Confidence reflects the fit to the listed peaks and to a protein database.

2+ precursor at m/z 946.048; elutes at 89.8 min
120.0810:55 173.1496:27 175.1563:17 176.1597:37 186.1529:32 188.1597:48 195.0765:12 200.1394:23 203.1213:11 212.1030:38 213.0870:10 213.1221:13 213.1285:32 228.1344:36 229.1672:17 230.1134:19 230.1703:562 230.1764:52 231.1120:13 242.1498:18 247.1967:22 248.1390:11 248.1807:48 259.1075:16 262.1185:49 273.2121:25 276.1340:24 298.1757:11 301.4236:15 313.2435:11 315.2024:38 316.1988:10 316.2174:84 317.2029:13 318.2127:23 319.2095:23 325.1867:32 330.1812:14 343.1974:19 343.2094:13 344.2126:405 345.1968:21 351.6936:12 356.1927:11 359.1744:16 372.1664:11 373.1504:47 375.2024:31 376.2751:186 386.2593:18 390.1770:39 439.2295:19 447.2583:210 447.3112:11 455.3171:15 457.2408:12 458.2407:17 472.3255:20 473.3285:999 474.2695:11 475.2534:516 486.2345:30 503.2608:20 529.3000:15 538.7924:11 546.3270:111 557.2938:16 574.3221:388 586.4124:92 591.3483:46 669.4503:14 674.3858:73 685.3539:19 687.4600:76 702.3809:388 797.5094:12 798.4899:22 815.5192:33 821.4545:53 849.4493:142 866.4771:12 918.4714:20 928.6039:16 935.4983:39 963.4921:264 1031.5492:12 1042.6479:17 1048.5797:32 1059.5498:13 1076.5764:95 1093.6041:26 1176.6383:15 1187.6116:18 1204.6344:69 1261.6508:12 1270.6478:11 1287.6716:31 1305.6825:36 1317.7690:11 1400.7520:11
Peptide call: (tmt)-NMVQFNLQTLPK(tmt) (secure, 99%)
Mods: a TMT 6/10/11-plex tag on the N-terminus and a TMT 6/10/11-plex tag on K12
Molecular formula: C80[13C]8H145N19[15N]2O22S
Calculated monoisotopic mass: 1890.0803 Da
Share of listed intensity explained: 85%
Bonds covered: 11 of 11
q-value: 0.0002
Neutral mass: 1890.081 Da
Order taken from the database: none
Fragment matches: 120.08 is F immonium; 200.14 is int(VQ-28); 212.10 is int(QT-18); 228.13 is int(VQ); 230.11 is int(QT); 230.17 is whole tag; 242.15 is int(LQ); 248.14 is int(QF-28); 262.12 is int(FN); 276.13 is int(QF); 316.22 is a1; 325.19 is int(LQT-18); 343.20 is int(LQT); 344.21 is b1; 356.19 is int(NLQ); 359.17 is int(MVQ); 375.20 is int(VQF); 376.28 is y1; 390.18 is int(QFN); 447.26 is a2; 455.32 is y2-18; 457.24 is b2-18; 473.33 is y2; 475.25 is b2; 503.26 is int(QFNL); 546.33 is a3; 557.29 is b3-17; 574.32 is b3; 586.41 is y3; 669.45 is y4-18; 674.39 is a4; 685.35 is b4-17; 687.46 is y4; 702.38 is b4; 797.51 is y5-18; 798.49 is y5-17; 815.52 is y5; 821.45 is a5; 849.45 is b5; 928.60 is y6; 935.50 is a6; 963.49 is b6; 1042.65 is y7; 1048.58 is a7; 1059.55 is b7-17; 1076.58 is b7; 1176.64 is a8; 1187.61 is b8-17; 1204.63 is b8; 1287.67 is b9-18; 1305.68 is b9; 1317.77 is y9; 1400.75 is b10-18

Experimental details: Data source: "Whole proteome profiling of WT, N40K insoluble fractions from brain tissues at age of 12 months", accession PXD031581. The sample material stems from Mus musculus. Conditions of this sample: run type: fraction series; material: hippocampus; time: 12 months of age; extract: RIPA-insoluble fraction (8 M urea, 2% SDS); tmt mix: wild type and N40K transgenic; fraction: 30. The proteins underwent trypsin digestion. Mass spectrometer: Q Exactive HF. Fragmentation method: HCD.